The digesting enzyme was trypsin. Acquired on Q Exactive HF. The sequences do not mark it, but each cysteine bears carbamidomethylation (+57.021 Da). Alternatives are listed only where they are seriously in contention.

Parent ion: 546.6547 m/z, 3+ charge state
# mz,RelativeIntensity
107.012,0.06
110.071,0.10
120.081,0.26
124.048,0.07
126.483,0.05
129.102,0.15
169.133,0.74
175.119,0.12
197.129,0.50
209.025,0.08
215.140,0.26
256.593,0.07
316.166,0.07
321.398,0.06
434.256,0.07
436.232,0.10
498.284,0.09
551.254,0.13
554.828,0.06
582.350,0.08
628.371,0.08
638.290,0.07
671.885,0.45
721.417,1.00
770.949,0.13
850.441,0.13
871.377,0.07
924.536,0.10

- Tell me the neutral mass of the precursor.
  It comes to 1636.942 Da, via (m/z − 1.00728) × 3.

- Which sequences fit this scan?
  PVVSFIAGLTAPPGRR [99%]

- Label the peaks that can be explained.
  - imm F, 120.081
- a2, 169.133
- y1, 175.119
- b2, 197.129
- int. LT, 215.140
- y8++, 434.256
- y10++, 498.284
- y11++, 554.828
- y5, 582.350
- y12++, 628.371
- y13++, 671.885
- y14++, 721.417
- y15++, 770.949
- y9, 924.536